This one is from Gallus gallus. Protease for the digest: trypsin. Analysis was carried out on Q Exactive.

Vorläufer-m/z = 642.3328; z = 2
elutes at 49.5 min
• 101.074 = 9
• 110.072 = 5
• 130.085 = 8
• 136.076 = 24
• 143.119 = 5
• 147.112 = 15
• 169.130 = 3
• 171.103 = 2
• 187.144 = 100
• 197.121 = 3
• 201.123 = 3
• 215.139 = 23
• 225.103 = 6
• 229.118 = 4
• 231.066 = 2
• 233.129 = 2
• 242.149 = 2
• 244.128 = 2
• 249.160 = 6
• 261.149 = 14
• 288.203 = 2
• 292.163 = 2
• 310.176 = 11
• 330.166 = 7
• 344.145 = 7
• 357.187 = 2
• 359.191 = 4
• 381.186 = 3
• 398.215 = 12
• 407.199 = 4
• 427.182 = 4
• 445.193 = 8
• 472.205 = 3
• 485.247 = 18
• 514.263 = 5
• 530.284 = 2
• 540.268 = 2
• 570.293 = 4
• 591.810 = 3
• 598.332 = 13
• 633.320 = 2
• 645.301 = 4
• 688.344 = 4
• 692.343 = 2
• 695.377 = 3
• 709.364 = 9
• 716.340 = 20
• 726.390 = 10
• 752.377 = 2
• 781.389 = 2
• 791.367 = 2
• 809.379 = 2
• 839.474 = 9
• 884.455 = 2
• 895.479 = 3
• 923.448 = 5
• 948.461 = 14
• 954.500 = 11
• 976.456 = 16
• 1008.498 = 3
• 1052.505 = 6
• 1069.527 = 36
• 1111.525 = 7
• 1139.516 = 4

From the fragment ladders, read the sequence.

Precursor m/z 642.3328 at 2+ works out to 1282.651 Da neutral mass.

The y ions, taken from the C-terminus, build up from water plus a proton (19.018):
y1 147.112: +128.094 = K
y3 398.215: +251.103 = maybe H + N; order not shown
y4 485.247: +87.032 = S
y5 598.332: +113.085 = L/I
y6 726.390: +128.058 = Q
y7 839.474: +113.084 = L/I
y8 954.500: +115.026 = D
y9 1069.527: +115.027 = D
Step from the last y ion to MH+: 214.13 = maybe L/I + T; order not shown

b fragments, read from the N-terminus, starting with one proton (1.007):
b2 215.139: +214.132 = maybe L/I + T; order not shown
b3 330.166: +115.027 = D
b4 445.193: +115.027 = D

What the steps support is [gap 214.132]DDLQLS[gap 251.103]K; they leave the rest open. L stands for leucine or isoleucine, which have the same mass.

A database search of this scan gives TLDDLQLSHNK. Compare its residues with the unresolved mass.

214.132: TL, 214.132 by calculation
251.103: HN, 251.102 by calculation
Whole peptide: calculated 1282.652 Da, measured 1282.651.

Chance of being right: 99%
Interpreted peaks:
* 110.072 = imm. H
* 130.085 = y1-NH3
* 147.112 = y1
* 187.144 = a2
* 201.123 = int. LS
* 215.139 = b2
* 229.118 = int. LD
* 242.149 = int. LQ
* 244.128 = y2-NH3
* 330.166 = b3
* 344.145 = int. LDD
* 381.186 = y3-NH3
* 398.215 = y3
* 427.182 = b4-H2O
* 445.193 = b4
* 472.205 = int. DDLQ
* 485.247 = y4
* 540.268 = b5-H2O
* 591.810 = y10++
* 598.332 = y5
* 709.364 = y6-NH3
* 726.390 = y6
* 839.474 = y7
* 954.500 = y8
* 1052.505 = y9-NH3
* 1069.527 = y9
Looks chimeric with: LREDMAPYYK (2+), giving y2 310.176, b4 514.263, y4 570.293, b5 645.301, b6 716.340, b8 976.456, b9 1139.516